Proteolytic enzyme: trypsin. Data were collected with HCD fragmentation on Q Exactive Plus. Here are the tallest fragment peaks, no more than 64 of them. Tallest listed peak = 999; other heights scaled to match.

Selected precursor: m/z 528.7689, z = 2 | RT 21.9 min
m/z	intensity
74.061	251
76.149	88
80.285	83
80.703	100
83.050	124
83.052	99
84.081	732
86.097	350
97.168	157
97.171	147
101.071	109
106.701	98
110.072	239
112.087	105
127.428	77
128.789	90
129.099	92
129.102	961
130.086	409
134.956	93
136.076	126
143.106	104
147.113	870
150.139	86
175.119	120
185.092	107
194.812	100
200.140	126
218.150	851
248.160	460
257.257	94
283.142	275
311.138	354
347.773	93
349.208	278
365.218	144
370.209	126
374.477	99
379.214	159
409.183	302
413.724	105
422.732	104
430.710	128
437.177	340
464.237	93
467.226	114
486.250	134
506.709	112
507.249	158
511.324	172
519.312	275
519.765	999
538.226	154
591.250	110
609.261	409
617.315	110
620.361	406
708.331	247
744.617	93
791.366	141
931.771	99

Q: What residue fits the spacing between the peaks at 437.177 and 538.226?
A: The peaks are 101.049 apart, matching threonine (T) with residue mass 101.048.

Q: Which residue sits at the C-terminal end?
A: K, lysine.

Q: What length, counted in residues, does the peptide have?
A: 10 amino acid residues.

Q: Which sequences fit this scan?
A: {"[-17.0265]-QTSHTAVTTK": 0.99}

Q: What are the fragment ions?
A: 74.061 (immonium T), 84.081 (immonium K-NH3), 101.071 (immonium Q), 110.072 (immonium H), 129.102 (y1-H2O), 130.086 (y1-NH3), 147.113 (y1), 185.092 (a2), 248.160 (y2), 349.208 (y3), 370.209 (y7-H2O^2+), 379.214 (y7^2+), 409.183 (a4), 413.724 (y8-H2O^2+), 422.732 (y8^2+), 437.177 (b4), 519.312 (y5), 519.765 (prec-H2O^2+), 538.226 (b5), 591.250 (b6-H2O), 609.261 (b6), 620.361 (y6), 708.331 (b7), 791.366 (b8-H2O)

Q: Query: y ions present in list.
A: y1, y2, y3, y5, y6, y7 and y8.

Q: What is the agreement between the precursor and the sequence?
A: Compared with the calculated m/z (528.7696), the error amounts to -1.4 ppm.

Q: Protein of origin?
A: Muscle-specific protein 300 kDa, isoform G (Msp300, M9MRJ4), residues 3794 to 3803.

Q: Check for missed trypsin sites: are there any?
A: There are none.